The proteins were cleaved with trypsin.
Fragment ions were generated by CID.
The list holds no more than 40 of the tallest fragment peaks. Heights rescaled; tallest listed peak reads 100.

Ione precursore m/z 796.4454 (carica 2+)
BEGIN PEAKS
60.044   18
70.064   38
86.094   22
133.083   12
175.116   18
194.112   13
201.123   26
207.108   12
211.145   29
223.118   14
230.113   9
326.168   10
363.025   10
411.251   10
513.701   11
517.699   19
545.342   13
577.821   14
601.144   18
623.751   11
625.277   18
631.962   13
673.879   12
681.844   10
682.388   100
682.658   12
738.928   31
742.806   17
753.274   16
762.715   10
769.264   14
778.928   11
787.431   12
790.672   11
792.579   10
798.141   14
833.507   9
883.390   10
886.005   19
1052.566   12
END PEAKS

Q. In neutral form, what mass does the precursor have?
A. Evaluating 2 × (m/z − 1.00728) gives 1590.876 Da.

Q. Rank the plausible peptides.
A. DIPLTEHIQELKR
Confidence: 99%

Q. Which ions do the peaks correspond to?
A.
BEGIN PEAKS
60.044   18 unknown
70.064   38 P immonium
86.094   22 L/I immonium
133.083   12 unknown
175.116   18 y_1
194.112   13 unknown
201.123   26 a_2
207.108   12 unknown
211.145   29 int. IP
223.118   14 unknown
230.113   9 unknown
326.168   10 b_3
363.025   10 unknown
411.251   10 unknown
513.701   11 unknown
517.699   19 unknown
545.342   13 y_4
577.821   14 unknown
601.144   18 unknown
623.751   11 unknown
625.277   18 unknown
631.962   13 unknown
673.879   12 y_11-NH3(2+)
681.844   10 unknown
682.388   100 y_11(2+)
682.658   12 unknown
738.928   31 y_12(2+)
742.806   17 unknown
753.274   16 unknown
762.715   10 unknown
769.264   14 unknown
778.928   11 unknown
787.431   12 parent-H2O(2+)
790.672   11 unknown
792.579   10 unknown
798.141   14 unknown
833.507   9 unknown
883.390   10 unknown
886.005   19 unknown
1052.566   12 y_8
END PEAKS

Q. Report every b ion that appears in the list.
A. b3.

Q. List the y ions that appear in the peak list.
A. y1, y4, y8, y11 and y12.

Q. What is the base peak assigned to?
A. m/z 682.388 is y_11(2+): the last 11 residues (PLTEHIQELKR), charge 2+.

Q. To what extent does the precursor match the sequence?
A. The m/z calculates to 796.4438, so the error is +2.1 ppm.